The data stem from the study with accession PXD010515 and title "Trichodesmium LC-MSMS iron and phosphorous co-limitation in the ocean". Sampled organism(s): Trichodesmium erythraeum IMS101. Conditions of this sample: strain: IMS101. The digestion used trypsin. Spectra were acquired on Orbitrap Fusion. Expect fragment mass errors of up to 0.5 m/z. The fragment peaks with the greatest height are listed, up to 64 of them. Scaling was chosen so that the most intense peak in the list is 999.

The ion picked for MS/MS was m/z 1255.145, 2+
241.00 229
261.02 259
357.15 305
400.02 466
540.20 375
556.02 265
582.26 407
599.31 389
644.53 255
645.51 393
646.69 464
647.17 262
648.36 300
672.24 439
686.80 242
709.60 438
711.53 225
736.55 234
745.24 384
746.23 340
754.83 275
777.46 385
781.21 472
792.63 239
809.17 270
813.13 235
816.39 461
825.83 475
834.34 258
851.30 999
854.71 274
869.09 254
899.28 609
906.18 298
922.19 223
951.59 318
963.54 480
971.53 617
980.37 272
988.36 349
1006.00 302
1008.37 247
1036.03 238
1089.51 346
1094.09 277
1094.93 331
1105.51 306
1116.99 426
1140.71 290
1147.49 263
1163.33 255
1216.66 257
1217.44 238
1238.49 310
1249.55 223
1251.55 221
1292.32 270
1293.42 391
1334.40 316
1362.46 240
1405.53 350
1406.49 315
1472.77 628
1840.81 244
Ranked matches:
1) (-17.03)-QESSVHEAAIQEITEYLQILPK [good, 90%]
Intensity explained: 16%
Cleavages seen: 7 of 21
Peak identities:
357.15	y3+
711.53	y6+
241.00	b2+
851.30	b8+
922.19	b9+
1163.33	b11+
582.26	b11++
1405.53	b13+
834.34	b8-NH3+
1406.49	b13+ iso1